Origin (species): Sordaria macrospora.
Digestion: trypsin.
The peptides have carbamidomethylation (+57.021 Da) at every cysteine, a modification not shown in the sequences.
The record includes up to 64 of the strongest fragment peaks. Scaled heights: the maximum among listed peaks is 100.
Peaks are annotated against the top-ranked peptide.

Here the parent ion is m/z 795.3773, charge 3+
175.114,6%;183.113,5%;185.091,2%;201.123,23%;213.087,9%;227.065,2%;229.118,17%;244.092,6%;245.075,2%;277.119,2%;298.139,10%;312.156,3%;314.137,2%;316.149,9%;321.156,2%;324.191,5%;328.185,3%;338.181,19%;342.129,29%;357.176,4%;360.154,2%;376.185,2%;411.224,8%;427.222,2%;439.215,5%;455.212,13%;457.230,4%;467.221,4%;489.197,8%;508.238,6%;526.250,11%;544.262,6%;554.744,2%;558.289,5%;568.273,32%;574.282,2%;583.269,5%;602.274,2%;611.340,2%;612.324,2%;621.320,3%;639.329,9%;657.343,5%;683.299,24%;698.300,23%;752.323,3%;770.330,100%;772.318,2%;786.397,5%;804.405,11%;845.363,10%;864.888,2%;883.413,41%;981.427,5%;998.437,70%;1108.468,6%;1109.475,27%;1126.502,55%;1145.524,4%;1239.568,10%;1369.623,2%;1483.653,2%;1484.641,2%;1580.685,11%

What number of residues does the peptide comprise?
Residue count: 20.

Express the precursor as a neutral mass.
2383.110 Da. Working: subtract the proton mass 1.00728 from the m/z, then multiply by 3.

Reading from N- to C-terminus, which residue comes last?
Arginine, symbol R.

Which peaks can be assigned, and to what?
mz,ion
770.33,y6
998.44,y8
1126.50,y9
883.41,y7
568.27,y4
342.13,internal PDE
1109.48,y9-NH3
683.30,y5
698.30,internal PDEIQD
201.12,a2
338.18,y2
229.12,b2
455.21,internal PDEI
1580.69,y13
804.41,b7
526.25,b5-H2O
1239.57,y10
298.14,internal LDS-H2O
639.33,b6-H2O
213.09,internal PD
316.15,internal LDS
489.20,internal FPDE
544.26,b5
244.09,internal QD
439.22,b4-H2O
583.27,internal PDEIQ
981.43,y8-NH3
786.40,b7-H2O
324.19,b3-H2O
657.34,b6
467.22,y3
1145.52,b10
357.18,internal IQD
457.23,b4
752.32,y6-H2O
328.19,internal VLD
554.74,y9-H2O²⁺
227.07,internal DE-H2O
360.15,internal FPD
321.16,y2-NH3
1483.65,y12
185.09,internal PD-CO
245.08,internal DE

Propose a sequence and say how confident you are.
  EVLDSIFPDEIQDISDTEYR [firm, 99%]